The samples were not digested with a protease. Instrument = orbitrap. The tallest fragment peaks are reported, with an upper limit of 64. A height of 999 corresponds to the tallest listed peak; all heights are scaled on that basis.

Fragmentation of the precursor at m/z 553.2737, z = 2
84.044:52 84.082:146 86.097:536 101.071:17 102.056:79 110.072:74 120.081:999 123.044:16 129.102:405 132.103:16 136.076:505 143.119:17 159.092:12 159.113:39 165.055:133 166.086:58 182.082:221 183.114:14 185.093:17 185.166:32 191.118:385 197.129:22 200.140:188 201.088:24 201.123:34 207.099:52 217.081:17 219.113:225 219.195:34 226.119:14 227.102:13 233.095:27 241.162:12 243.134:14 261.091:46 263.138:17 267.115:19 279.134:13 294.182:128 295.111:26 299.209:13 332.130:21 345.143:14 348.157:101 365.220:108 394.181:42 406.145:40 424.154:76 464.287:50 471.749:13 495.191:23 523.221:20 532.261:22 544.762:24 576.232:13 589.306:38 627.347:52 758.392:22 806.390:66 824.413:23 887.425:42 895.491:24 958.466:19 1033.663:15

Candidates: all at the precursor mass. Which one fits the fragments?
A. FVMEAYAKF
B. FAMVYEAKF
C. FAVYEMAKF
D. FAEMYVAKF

D

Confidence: firm
Identified fragments: 120.081 (imm. F), 136.076 (imm. Y), 191.118 (a2), 219.113 (b2), 200.140 (AK internal), 84.082 (imm. K-NH3), 294.182 (y2), 365.220 (y3), 348.157 (b3), 102.056 (imm. E), 424.154 (EMY internal), 166.086 (y1), 84.044 (imm. E-H2O), 627.347 (y5), 464.287 (y4), 261.091 (EM internal), 394.181 (MYV internal), 887.425 (y7), 406.145 (EMY-H2O internal), 233.095 (EM-CO internal), 295.111 (MY internal), 201.088 (AE internal), 544.762 (prec-NH3 2+), 495.191 (AEMY internal), 758.392 (y6), 332.130 (AEM internal), 523.221 (EMYV internal), 958.466 (y8), 267.115 (MY-CO internal), 263.138 (YV internal), 299.209 (VAK internal)